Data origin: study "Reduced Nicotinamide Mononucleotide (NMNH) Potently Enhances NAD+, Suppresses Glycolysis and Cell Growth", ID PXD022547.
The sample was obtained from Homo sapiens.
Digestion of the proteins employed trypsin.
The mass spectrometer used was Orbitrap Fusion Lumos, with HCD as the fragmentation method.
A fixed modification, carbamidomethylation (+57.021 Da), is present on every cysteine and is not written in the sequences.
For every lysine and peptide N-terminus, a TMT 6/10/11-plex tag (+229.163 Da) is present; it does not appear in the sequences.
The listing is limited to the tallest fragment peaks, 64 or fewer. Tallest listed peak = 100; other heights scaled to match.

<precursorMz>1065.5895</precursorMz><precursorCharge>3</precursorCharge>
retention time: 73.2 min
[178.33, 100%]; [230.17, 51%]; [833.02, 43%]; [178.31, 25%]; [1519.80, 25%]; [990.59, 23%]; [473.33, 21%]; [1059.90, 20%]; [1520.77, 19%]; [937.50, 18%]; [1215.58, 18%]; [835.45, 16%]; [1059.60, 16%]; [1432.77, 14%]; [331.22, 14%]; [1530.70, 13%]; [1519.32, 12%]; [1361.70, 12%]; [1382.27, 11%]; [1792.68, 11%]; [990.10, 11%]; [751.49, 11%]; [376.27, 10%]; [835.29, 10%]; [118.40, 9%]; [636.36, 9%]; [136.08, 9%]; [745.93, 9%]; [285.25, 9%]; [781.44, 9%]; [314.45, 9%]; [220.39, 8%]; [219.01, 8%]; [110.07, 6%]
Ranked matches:
#1 TTGFGMIYDSLDYAKKNEPK, probability 0.90
Formula: C134[13C]16H236N28[15N]4O41S
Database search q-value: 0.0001
Precursor neutral mass: 3193.747 Da
Order taken from the database: G3-F4, G5-I7, Y8-D9, S10-D12, A14-E18
Explained peaks: 376.27 y(1) +K; 473.33 y(2) +P; 751.49 y(7)++; 833.02 y(8)++ +Y; 990.59 y(11)++ +SLD; 1382.27 y(18)++; 1432.77 y(19)++ +T; 331.22 b(1) +T; 636.36 b(4) +TGF; 937.50 b(7) +GMI; 1215.58 b(9) +YD; 1530.70 b(12) +SLD; 1361.70 b(18)++; 1059.60 p-H2O+++; 1059.90 p-NH3+++; 136.08 immonium Y; 230.17 tag ion